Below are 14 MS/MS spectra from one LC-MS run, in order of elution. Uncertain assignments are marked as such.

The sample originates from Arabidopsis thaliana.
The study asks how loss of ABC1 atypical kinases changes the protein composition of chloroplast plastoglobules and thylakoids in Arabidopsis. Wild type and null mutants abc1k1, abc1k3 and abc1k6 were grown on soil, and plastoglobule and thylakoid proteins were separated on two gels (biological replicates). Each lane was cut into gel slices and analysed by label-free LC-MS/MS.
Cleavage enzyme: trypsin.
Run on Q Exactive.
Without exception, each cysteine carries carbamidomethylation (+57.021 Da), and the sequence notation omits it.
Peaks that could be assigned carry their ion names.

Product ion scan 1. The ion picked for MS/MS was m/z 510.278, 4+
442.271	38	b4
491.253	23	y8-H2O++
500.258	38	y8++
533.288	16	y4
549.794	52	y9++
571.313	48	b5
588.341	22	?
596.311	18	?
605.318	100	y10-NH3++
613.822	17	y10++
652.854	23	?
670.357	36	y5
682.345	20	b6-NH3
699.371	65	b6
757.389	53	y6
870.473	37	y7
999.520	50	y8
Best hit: KAEIEQLQVEISHKEEK
Confidence: 0.99
Close rivals: none in contention

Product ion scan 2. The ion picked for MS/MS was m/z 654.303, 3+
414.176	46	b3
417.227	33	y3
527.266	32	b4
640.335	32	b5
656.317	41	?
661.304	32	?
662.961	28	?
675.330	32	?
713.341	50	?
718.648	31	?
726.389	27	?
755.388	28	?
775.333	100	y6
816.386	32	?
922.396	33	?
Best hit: FHEIIDGQVM(+15.99)NEDNQR
Confidence: 0.90
Close rivals: none in contention

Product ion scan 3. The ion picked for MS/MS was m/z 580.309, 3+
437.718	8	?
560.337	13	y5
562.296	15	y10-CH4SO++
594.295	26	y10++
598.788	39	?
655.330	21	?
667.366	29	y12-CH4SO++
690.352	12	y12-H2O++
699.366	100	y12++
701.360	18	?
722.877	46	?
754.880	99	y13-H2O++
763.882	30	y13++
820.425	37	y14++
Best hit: VLEPLHDM(+15.99)LDEGVKK
Confidence: 0.90
Close rivals: none in contention

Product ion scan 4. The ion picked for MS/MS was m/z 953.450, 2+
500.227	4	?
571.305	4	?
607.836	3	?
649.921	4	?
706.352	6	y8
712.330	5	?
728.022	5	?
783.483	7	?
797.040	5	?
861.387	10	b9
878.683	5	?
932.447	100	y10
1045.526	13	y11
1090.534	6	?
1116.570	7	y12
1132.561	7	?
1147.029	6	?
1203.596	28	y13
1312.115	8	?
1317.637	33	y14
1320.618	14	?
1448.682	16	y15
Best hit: VSEAAMNSAIPEGSAGSTAR
Confidence: 0.90
Close rivals: none in contention

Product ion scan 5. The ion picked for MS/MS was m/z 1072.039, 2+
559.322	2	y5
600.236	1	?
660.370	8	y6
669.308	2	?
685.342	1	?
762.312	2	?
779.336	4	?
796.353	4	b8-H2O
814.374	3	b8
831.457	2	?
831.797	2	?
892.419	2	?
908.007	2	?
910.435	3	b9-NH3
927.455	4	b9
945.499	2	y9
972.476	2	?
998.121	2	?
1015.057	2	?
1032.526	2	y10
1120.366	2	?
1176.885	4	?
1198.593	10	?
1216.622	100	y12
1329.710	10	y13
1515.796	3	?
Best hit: TIENNGGQIPSSDAVTNAQVK
Confidence: 0.90
Close rivals: none in contention

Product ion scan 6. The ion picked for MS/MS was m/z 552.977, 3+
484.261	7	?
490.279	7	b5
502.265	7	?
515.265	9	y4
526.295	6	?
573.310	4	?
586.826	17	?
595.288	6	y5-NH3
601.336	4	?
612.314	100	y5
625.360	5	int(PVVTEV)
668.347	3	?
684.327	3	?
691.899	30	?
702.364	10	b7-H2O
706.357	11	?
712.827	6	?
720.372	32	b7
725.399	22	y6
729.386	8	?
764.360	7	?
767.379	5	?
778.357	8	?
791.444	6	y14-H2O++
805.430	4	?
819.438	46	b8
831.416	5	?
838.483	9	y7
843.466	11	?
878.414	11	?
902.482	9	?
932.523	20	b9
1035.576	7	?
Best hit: GHPVVTEVIIPENPR
Confidence: 0.90
Close rivals: none in contention

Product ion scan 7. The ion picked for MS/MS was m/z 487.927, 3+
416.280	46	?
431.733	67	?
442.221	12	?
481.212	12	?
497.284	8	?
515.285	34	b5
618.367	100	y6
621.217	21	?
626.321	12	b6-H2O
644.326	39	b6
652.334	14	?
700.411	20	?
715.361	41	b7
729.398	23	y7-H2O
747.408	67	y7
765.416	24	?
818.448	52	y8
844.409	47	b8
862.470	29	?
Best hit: TKGEVEAEMAGVLK
Confidence: 0.90
Close rivals: none in contention

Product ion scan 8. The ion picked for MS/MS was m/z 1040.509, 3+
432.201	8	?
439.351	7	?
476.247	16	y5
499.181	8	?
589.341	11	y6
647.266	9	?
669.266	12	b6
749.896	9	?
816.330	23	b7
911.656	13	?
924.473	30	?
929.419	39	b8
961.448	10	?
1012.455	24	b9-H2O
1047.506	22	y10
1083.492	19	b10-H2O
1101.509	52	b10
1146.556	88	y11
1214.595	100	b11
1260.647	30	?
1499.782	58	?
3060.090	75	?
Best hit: (-17.03)-QAYAHDFITALPNGYNTIVDDDLLSGGQK
Confidence: 0.90
Close rivals: none in contention

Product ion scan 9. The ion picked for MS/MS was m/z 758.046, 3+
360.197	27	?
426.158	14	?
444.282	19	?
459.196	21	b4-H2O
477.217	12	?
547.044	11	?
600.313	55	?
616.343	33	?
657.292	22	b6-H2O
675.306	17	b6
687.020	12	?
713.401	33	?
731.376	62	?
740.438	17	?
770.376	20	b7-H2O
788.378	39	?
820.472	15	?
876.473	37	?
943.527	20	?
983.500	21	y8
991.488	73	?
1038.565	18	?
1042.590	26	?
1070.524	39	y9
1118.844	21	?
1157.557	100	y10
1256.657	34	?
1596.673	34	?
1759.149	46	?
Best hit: M(+15.99)ESIPTIVEVSSSNMYDLLK
Confidence: 0.90
Close rivals: none in contention

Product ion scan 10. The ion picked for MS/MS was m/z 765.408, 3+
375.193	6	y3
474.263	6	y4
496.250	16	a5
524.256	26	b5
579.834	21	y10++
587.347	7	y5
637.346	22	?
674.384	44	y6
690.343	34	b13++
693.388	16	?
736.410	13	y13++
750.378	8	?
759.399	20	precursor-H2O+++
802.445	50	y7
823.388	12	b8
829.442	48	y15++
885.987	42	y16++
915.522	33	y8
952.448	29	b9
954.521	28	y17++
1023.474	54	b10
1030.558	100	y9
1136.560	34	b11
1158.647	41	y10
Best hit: TDGLHIADEAIKDIQSLVAER
Confidence: 0.99
Close rivals: none in contention

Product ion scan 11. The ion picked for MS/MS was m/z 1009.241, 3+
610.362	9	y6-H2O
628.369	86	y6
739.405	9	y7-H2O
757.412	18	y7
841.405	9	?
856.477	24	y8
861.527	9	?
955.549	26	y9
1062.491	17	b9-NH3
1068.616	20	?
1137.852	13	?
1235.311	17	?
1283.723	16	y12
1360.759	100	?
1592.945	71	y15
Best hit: FLDTNNFQVLLKPIVSQLVVEPPSSLK
Confidence: 0.90
Close rivals: none in contention

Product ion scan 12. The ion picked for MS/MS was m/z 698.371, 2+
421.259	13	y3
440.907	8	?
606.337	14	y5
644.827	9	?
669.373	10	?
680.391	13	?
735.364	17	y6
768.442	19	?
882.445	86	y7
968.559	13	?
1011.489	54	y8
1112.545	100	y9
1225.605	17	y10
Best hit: GILTEFENAVFR
Confidence: 0.99
Close rivals: none in contention

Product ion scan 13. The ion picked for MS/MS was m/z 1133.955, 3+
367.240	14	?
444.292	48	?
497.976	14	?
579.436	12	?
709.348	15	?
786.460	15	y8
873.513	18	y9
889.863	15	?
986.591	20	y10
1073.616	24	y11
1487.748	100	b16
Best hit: FVYSAPNPGQAAAAAAPVAVFVGVASISSAALPLSK
Confidence: 0.60
Close rivals: none in contention

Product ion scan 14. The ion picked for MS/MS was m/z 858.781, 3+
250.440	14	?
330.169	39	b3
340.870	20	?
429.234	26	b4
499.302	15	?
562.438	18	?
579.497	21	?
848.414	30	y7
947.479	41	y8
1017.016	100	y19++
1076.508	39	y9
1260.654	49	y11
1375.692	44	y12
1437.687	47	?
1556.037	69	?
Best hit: TIDVLSAADSIIDALEVAEDETKR
Confidence: 0.90
Close rivals: none in contention